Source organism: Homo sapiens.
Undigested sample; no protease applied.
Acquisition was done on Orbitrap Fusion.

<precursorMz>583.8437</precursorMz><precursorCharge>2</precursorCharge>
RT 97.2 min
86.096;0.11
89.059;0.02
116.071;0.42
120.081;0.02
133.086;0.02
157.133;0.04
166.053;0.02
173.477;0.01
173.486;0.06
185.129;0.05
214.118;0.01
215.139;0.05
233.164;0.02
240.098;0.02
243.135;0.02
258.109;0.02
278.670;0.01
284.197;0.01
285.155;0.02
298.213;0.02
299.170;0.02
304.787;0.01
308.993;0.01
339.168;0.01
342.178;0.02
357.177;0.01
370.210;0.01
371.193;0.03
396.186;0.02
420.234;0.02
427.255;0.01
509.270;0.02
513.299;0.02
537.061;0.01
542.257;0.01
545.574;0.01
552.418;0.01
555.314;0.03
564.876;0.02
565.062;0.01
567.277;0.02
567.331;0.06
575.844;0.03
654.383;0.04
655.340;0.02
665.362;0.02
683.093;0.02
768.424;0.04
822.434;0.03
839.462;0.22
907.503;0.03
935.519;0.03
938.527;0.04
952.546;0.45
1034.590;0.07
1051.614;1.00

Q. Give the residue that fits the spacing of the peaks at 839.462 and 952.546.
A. The interval measures 113.084 and matches leucine or isoleucine (L/I), residue mass 113.084.

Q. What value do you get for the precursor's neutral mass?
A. The value is 1165.673 Da, the product of (m/z − 1.00728) and 2.

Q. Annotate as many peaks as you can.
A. {"y1 +P": 116.07, "y2 +V": 215.14, "y5 +NAL": 513.30, "b2 +AL": 185.13, "b3 +L": 298.21, "b4 +E": 427.26, "b5 +Q": 555.31, "b6 +V": 654.38, "b7 +N": 768.42, "b8 +A": 839.46, "b9 +L": 952.55, "b10 +V": 1051.61, "b8-NH3": 822.43, "b9-NH3": 935.52, "b10-NH3": 1034.59, "a2": 157.13, "internal VN": 214.12, "internal EQ-H2O": 240.10, "internal LE": 243.14, "internal EQ": 258.11, "internal ALV": 284.20, "internal VNA": 285.16, "internal NAL": 299.17, "internal EQV-H2O": 339.17, "internal QVN": 342.18, "internal EQV": 357.18, "internal LEQ": 371.19, "immonium L/I": 86.10}

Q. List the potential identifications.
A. ALLEQVNALVP (99%)